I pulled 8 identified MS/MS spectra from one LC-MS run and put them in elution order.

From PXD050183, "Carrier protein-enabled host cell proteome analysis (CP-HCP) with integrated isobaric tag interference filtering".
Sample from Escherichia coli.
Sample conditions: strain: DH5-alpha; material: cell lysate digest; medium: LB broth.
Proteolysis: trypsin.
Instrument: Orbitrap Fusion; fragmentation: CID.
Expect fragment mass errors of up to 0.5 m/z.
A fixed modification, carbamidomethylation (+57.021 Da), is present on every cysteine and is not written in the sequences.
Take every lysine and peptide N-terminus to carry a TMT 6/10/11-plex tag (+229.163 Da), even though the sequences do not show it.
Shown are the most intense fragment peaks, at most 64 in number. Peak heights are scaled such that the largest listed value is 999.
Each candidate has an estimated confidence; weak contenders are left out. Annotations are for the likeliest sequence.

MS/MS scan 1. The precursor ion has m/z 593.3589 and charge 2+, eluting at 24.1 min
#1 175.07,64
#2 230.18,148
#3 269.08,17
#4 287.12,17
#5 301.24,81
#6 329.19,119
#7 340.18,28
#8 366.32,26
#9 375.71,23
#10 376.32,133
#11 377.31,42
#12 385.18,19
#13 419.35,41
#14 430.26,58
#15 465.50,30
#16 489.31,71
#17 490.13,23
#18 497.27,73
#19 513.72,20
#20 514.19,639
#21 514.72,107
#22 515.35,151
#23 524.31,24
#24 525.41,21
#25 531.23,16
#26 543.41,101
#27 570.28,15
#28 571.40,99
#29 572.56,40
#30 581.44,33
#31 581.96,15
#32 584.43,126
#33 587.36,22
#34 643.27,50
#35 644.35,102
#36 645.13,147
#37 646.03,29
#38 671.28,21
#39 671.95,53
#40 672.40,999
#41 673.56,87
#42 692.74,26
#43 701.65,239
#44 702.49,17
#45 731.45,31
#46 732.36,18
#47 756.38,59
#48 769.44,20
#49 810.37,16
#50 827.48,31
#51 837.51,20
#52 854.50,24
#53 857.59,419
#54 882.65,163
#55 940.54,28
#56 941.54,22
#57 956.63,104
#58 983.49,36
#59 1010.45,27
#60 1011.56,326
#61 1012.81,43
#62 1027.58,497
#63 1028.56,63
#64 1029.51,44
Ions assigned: y1 (175.07) | y2-17 (287.12) | a1 (301.24) | b1 (329.19) | b2 (430.26) | y4-17 (497.27) | y4 (514.19) | b3 (543.41) | precursor-18^2 (584.43) | y5 (643.27) | a4 (644.35) | b4 (672.40) | b4 13C (673.56) | y6 (756.38) | b5 (769.44) | a6 (854.50) | y7 (857.59) | b6 (882.65) | b7 (1011.56)
Matches: {"VTLEPLER": "99%"}
Monoisotopic mass: 1184.6968 Da

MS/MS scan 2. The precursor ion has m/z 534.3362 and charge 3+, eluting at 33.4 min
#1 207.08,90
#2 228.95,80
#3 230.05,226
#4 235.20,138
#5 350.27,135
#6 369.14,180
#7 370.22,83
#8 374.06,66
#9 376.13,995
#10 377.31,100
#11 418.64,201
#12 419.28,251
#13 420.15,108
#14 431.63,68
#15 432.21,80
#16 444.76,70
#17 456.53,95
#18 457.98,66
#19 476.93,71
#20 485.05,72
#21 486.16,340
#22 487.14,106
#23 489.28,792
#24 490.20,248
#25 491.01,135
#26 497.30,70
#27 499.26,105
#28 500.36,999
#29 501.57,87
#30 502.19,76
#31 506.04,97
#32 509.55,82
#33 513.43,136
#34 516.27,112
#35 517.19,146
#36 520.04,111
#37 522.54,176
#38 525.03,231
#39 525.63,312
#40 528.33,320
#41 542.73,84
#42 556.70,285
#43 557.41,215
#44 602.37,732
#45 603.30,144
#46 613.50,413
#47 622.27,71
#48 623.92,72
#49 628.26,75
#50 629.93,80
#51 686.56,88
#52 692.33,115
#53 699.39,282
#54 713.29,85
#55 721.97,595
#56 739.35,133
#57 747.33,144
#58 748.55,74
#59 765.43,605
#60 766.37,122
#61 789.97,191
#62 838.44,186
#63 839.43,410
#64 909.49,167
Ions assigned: b5-18^2 (374.06) | y1 (376.13) | y1 13C (377.31) | y5^2 (418.64) | b6^2 (431.63) | y2 (489.28) | y2 13C (490.20) | b3-18 (497.30) | y6^2 or b7^2 (500.36) | precursor-18^3 (528.33) | b8^2 (556.70) | y3 or b4 (602.37) | b9^2 (613.50) | y9^2 (629.93) | y4 (739.35) | b5 (765.43) | b5 13C (766.37)
Matches: {"IATSYPHLLK": "99%"}
Monoisotopic mass: 1599.9754 Da

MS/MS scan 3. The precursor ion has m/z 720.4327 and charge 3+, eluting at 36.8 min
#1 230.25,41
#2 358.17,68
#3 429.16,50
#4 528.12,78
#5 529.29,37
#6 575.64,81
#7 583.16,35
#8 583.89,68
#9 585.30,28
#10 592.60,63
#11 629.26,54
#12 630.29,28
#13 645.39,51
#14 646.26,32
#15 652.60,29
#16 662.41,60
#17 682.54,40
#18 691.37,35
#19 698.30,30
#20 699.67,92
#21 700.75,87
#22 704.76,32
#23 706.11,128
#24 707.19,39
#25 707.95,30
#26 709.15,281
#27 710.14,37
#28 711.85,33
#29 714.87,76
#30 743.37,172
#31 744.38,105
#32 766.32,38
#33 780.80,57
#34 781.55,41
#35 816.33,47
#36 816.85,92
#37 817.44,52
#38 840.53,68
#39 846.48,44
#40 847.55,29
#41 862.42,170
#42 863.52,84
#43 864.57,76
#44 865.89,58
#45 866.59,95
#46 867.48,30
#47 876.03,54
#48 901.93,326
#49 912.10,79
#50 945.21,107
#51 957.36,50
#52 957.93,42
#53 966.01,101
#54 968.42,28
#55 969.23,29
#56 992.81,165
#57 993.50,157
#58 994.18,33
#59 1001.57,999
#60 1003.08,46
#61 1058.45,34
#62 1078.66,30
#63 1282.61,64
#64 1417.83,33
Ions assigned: b1 (358.17) | b2 (429.16) | b4 (629.26) | b4 13C (630.29) | y3 (645.39) | y10^2 (709.15) | b5 (743.37) | b5 13C (744.38) | y12^2 (816.85) | b6 (840.53) | y5-17 (846.48) | y5-17 13C (847.55) | y5 (863.52) | y13^2 (865.89) | y14^2 (901.93) | b7 (968.42) | b14^2 (992.81)
Matches: {"QAVTNPQNTLFAIKR": "99%"}
Monoisotopic mass: 2158.2628 Da

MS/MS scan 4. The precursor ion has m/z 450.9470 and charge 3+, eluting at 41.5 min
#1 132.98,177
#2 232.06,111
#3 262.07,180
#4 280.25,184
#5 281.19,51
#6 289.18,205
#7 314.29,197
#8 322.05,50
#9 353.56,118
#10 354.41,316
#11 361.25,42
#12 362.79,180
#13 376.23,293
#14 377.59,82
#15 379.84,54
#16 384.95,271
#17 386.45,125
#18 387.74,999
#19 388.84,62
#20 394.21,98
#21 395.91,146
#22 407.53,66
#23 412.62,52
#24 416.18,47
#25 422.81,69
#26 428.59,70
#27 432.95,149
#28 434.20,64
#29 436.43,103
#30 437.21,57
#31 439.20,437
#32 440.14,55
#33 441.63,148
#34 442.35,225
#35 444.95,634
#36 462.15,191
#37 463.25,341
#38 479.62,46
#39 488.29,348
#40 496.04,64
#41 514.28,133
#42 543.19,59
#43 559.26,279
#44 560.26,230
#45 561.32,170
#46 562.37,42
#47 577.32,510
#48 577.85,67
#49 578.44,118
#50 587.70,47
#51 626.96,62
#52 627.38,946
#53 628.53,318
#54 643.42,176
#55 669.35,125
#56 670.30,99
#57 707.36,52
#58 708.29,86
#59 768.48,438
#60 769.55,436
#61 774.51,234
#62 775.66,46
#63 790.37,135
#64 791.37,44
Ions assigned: y3^2 (289.18) | b4^2 (314.29) | y4^2 (362.79) | y1 (376.23) | b5^2 (387.74) | y2 (463.25) | b7^2 (488.29) | b3 (514.28) | y3 (577.32) | b4 (627.38) | b4 13C (628.53) | y4-17 (707.36) | b5 (774.51) | b5 13C (775.66)
Matches: {"GLNIFNSK": "98%"}
Monoisotopic mass: 1349.8073 Da

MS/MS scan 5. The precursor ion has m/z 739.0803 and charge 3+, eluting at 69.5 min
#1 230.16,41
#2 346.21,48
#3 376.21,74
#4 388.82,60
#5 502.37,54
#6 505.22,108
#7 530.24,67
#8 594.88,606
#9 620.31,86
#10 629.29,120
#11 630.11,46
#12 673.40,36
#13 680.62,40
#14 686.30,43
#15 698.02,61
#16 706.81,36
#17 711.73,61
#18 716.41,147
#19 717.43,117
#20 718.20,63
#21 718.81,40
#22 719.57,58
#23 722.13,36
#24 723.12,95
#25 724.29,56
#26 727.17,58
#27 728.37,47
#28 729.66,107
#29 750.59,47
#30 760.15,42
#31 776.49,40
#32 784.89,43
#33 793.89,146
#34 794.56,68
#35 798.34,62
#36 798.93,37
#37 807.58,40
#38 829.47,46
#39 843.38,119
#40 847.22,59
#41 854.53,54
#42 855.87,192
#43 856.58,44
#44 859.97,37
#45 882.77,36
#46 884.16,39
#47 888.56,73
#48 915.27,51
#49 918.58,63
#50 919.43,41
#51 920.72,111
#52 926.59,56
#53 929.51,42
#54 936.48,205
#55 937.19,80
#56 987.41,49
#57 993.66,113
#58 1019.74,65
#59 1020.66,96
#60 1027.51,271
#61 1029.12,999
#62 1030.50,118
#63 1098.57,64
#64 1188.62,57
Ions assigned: y1 (376.21) | y2 (505.22) | b2 (530.24) | y8^2 (594.88) | y3 (620.31) | b3 (629.29) | b3 13C (630.11) | b4 (716.41) | y11^2 (750.59) | y4 (776.49) | y12^2 (793.89) | b12^2 (798.34) | y13^2 (843.38) | b13^2 (855.87) | b14^2 (920.72) | y14^2 (936.48) | b7 (1027.51) | b8 (1098.57) | y8 (1188.62)
Matches: {"NWVSPVDAIVERDEK": "99%"}
Monoisotopic mass: 2214.2050 Da

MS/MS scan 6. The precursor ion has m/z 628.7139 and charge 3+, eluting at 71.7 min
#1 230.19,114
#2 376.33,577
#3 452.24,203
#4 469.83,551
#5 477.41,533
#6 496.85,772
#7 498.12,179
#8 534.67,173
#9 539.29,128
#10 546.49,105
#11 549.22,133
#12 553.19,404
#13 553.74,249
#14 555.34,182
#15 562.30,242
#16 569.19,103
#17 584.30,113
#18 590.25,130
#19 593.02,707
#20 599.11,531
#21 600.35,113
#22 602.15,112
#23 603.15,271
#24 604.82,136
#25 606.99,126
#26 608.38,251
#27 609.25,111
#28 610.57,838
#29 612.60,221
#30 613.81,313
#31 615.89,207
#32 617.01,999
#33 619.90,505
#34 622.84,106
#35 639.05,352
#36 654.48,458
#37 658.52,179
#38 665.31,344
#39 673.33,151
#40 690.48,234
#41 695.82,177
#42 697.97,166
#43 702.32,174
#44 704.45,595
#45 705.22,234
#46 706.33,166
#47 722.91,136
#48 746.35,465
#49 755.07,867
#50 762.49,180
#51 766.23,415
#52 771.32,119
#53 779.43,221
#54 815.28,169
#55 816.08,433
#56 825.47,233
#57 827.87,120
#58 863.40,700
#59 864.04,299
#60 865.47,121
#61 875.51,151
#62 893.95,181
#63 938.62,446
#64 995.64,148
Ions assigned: y1 (376.33) | y2 (477.41) | b7^2 (496.85) | y8^2 (539.29) | b8^2 (553.19) | y3 or b3 (608.38) | b9^2 (610.57) | precursor-18^3 (622.84) | y10^2 or b10^2 (639.05) | y4 (665.31) | b11^2 (704.45) | b12^2 (755.07) | y5 (779.43) | y6-17 (875.51)
Matches: {"HQLLSIALNGMTK": "99%"}
Monoisotopic mass: 1883.1068 Da

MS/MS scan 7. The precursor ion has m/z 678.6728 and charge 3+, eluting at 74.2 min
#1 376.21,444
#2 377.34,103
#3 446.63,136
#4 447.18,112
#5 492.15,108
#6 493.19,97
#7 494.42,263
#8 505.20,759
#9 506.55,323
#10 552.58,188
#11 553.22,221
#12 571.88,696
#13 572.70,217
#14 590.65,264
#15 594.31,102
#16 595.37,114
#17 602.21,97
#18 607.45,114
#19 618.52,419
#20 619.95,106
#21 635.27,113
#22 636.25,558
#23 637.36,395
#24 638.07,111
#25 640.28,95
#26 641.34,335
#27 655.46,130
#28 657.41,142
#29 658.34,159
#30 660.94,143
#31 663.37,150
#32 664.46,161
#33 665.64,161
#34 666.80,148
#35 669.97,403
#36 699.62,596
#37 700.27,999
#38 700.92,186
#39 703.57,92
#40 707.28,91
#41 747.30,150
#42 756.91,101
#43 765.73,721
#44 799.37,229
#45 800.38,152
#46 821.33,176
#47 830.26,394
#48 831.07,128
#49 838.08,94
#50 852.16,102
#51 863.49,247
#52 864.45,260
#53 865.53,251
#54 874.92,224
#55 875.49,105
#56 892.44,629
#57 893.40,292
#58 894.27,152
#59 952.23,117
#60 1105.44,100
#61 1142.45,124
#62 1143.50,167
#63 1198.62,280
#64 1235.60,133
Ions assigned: y1 (376.21) | y1 13C (377.34) | b6^2 (446.63) | b2 (447.18) | y2 (505.20) | b8^2 (553.22) | y7^2 (571.88) | b3 (594.31) | y8^2 (607.45) | b9^2 (618.52) | y3 (636.25) | y9^2 (664.46) | b10^2 (700.27) | b4 (707.28) | b11^2 (765.73) | y4 (799.37) | y4 13C (800.38) | b5 (821.33) | b12^2 (830.26) | b6 (892.44) | b6 13C (893.40) | y7 (1142.45) | b9 (1235.60)
Matches: {"GCFLNAPDMYMEK": "99%"}
Monoisotopic mass: 2032.9826 Da

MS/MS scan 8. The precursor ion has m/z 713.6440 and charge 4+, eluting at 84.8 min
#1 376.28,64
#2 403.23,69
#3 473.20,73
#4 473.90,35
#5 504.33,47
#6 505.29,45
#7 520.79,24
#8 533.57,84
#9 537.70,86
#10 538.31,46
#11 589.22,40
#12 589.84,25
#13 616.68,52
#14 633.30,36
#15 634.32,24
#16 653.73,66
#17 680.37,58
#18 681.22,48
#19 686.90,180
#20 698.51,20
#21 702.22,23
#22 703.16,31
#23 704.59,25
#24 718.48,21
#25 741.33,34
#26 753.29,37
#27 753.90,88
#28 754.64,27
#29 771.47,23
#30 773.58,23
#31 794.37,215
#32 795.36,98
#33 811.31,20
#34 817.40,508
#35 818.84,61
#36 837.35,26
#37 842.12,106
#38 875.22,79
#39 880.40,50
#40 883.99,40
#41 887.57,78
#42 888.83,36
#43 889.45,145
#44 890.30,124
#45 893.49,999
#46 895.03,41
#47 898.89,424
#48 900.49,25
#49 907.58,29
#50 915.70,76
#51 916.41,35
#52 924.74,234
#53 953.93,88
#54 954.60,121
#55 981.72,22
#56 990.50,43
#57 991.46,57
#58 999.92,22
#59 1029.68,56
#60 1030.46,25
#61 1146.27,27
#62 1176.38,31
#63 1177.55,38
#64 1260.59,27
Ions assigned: y3 (403.23) | b3 (533.57) | y9^2 (537.70) | b4 (680.37) | y16^3 (686.90) | b5 (794.37) | b5 13C (795.36) | b18^3 (817.40) | y20^3 (842.12) | b12^2 or y13^2 (889.45) | b20^3 (893.49) | y14^2 (924.74) | b13^2 (953.93) | y16^2 (1029.68)
Matches: {"VGFFNPIASEKEEGTRLDLDR": "99%"}
Monoisotopic mass: 2850.5282 Da